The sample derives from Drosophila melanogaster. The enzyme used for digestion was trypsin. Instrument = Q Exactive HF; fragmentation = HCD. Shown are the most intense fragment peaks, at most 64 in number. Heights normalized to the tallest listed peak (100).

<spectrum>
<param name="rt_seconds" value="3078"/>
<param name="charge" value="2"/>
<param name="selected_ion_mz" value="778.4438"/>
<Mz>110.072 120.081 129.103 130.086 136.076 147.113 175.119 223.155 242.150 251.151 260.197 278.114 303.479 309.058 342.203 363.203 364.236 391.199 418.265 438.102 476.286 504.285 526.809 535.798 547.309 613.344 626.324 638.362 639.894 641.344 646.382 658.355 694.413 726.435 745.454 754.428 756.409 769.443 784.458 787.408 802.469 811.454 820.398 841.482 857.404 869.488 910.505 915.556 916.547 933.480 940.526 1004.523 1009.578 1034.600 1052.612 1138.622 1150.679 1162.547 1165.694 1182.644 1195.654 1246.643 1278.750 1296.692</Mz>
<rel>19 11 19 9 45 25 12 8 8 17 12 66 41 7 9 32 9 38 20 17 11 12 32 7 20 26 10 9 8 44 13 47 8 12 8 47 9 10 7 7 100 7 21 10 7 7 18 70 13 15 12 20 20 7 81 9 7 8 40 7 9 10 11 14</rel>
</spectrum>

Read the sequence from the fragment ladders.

With m/z 778.4438 and charge 2+, the precursor has a neutral mass of 1554.873 Da.

y series from the C-terminal end, starting value H2O + H+ (19.018):
y1 147.113: +128.095 = K
y2 260.197: +113.084 = L/I
y4 418.265: +158.068 = possibly A + S, or G + T (order not shown)
y5 547.309: +129.044 = E
y6 646.382: +99.073 = V
y7 745.454: +99.072 = V
y8 802.469: +57.015 = G
y9 915.556: +113.087 = L/I
y10 1052.612: +137.056 = H
y11 1165.694: +113.082 = L/I
Taking the last y ion from MH+ leaves 390.19 = a gap (residues unknown)

With a proton (1.007) as the starting point, the b ladder from the N-terminus reads:
b(n) 278.114: +277.107 = possibly N + Y (order not shown)
b(n) 391.199: +113.085 = L/I
b(n) 504.285: +113.086 = L/I
b(n) 641.344: +137.059 = H
b(n) 754.428: +113.084 = L/I
b(n) 811.454: +57.026 = G
b(n) 910.505: +99.051 = V
b(n) 1009.578: +99.073 = V
b(n) 1138.622: +129.044 = E
b(n) 1195.654: +57.032 = G
b(n) 1296.692: +101.038 = T
What remains between the final b ion and the whole peptide (MH+, less water)? 241.18 = possibly K + L/I (order not shown)

Reading, N- to C-terminus: [277.107 Da]LLHLGVVEGTLK (unresolved stretches are given as masses). L is written for L/I.

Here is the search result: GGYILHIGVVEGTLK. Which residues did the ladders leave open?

277.107 Da is GGY, whose residues add up to 277.106.
Calculated mass 1554.877 Da; observed 1554.873 Da.

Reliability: 0.99
Ions assigned: 110.072 = imm H, 129.103 = y1-H2O, 130.086 = y1-NH3, 136.076 = imm Y, 147.113 = y1, 223.155 = int. LH-CO, 251.151 = int. LH, 260.197 = y2, 278.114 = b3, 363.203 = a4, 364.236 = int. ILH, 391.199 = b4, 418.265 = y4, 476.286 = a5, 504.285 = b5, 526.809 = y10 2+, 547.309 = y5, 613.344 = a6, 639.894 = y12 2+, 641.344 = b6, 646.382 = y6, 726.435 = a7, 745.454 = y7, 754.428 = b7, 769.443 = p-H2O 2+, 784.458 = y8-H2O, 802.469 = y8, 811.454 = b8, 910.505 = b9, 915.556 = y9, 1009.578 = b10, 1034.600 = y10-H2O, 1052.612 = y10, 1138.622 = b11, 1165.694 = y11, 1195.654 = b12, 1296.692 = b13